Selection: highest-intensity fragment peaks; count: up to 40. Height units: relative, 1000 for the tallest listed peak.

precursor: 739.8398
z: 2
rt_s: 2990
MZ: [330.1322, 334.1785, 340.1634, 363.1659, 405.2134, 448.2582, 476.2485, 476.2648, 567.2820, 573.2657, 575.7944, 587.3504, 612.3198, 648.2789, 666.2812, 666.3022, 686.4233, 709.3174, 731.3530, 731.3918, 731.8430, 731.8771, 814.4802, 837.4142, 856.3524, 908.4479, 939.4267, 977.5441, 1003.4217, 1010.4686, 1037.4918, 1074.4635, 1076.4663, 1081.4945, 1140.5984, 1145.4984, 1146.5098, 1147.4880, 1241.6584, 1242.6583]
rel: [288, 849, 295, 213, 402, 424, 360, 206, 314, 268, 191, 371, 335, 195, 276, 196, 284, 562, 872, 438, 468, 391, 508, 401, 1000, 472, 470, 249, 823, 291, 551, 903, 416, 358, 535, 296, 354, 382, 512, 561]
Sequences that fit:
#1 GLYAAFDC[Propionamide]TATM[Oxidation]K [90%]
Modified residues: propionamide on C8 and oxidation on M12
Elemental formula: C64H99N15O21S2
Precursor mass error: +4.7 ppm
Matched intensity: 40%
Bonds covered: 5 of 12
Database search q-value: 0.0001
Protein: Pyruvate carboxylase, mitochondrial (PC, P11498)
Protein's organism: Homo sapiens
Observed mass: 1477.665 Da
Interpreted peaks:
856.3524 y7
1074.4635 y9
334.1785 b3
1003.4217 y8
939.4267 y8-CH4SO
448.2582 a5
405.2134 b4
476.2485 b5
1081.4945 y10-CH4SO
1146.5098 y10 M+1
567.2820 y5
1145.4984 y10
1010.4686 y9-CH4SO

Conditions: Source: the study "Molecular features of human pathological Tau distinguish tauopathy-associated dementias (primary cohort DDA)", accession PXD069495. Taxonomy: Homo sapiens. The enzyme used for digestion was trypsin. Data acquired on timsTOF Pro.